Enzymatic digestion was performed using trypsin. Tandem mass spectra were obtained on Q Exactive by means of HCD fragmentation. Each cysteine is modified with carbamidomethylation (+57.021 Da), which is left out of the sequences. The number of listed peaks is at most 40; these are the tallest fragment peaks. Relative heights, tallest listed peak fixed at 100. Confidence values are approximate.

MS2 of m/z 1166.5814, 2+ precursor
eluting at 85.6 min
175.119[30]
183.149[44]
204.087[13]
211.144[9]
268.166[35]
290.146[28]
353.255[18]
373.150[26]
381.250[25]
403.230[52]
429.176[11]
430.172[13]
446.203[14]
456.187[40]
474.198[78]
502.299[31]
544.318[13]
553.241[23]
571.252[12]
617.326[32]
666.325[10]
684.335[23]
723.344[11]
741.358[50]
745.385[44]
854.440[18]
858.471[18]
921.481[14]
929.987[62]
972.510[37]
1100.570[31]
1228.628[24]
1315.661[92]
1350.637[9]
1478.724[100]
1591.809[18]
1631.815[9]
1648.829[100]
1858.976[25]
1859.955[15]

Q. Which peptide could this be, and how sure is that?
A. [-17.0265]-QFNTPIGLYSQQNIQDVLDR [almost certain, 99%]

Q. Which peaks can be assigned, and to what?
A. 175.119 y1, 290.146 y2, 403.230 y3, 502.299 y4, 617.326 y5, 745.385 y6, 858.471 y7, 972.510 y8, 1100.570 y9, 1228.628 y10, 1315.661 y11, 1478.724 y12, 1591.809 y13, 1648.829 y14, 1858.976 y16, 929.987 y16^2, 373.150 b3, 474.198 b4, 571.252 b5, 684.335 b6, 741.358 b7, 854.440 b8, 1631.815 y14-NH3, 921.481 y16-NH3^2, 456.187 b4-H2O, 553.241 b5-H2O, 666.325 b6-H2O, 723.344 b7-H2O, 446.203 a4, 183.149 int. PI-CO, 211.144 int. PI, 268.166 int. PIG, 381.250 int. PIGL